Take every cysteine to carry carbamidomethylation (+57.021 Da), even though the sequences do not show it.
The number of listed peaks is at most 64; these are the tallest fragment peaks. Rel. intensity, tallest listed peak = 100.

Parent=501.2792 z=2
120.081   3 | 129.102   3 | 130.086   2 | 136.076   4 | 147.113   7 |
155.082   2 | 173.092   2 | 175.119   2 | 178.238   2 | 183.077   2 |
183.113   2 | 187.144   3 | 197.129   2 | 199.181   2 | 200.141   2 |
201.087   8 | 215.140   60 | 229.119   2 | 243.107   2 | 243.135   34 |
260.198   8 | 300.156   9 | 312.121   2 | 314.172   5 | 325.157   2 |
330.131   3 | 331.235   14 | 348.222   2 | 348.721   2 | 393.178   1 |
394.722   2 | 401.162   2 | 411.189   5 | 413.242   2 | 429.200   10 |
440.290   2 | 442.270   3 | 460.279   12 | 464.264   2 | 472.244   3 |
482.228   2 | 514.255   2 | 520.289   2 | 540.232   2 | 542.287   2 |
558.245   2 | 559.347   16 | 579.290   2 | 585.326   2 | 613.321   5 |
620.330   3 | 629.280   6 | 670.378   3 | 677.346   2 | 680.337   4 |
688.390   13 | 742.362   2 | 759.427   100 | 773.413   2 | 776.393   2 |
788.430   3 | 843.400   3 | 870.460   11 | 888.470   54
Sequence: IEAEVEALK
Certainty: almost certain, 99%
Formula: C44H76N10O16
Theoretical neutral mass: 1000.5441 Da
Error: -0.2 ppm
Bonds covered: 8 of 8
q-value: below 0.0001
From protein: Myosin-4 (unc-54, P02566)
Location: 952-960
Taxon: Caenorhabditis elegans
Identified fragments: y1-H2O at 129.102; y1-NH3 at 130.086; y1 at 147.113; internal EA-CO at 173.092; internal EA-H2O at 183.077; internal EA at 201.087; a2 at 215.140; internal EV at 229.119; b2 at 243.135; y2 at 260.198; internal AEV at 300.156; internal EAE-H2O at 312.121; b3 at 314.172; internal EAE at 330.131; y3 at 331.235; internal VEAL at 413.242; internal EAEV at 429.200; y4-H2O at 442.270; y4 at 460.279; b5 at 542.287; y5 at 559.347; y6-H2O at 670.378; y6 at 688.390; b7 at 742.362; y7 at 759.427; y8-H2O at 870.460; y8 at 888.470

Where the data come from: The sample under study is from Caenorhabditis elegans. Sample details: material: whole body; genotype: wild type; treatment: Escherichia coli OP50 (control); time: 12 h post L4 (young adult); medium: peptone-free medium plates. Protease for the digest: trypsin. Acquisition: HCD on Orbitrap Fusion Lumos.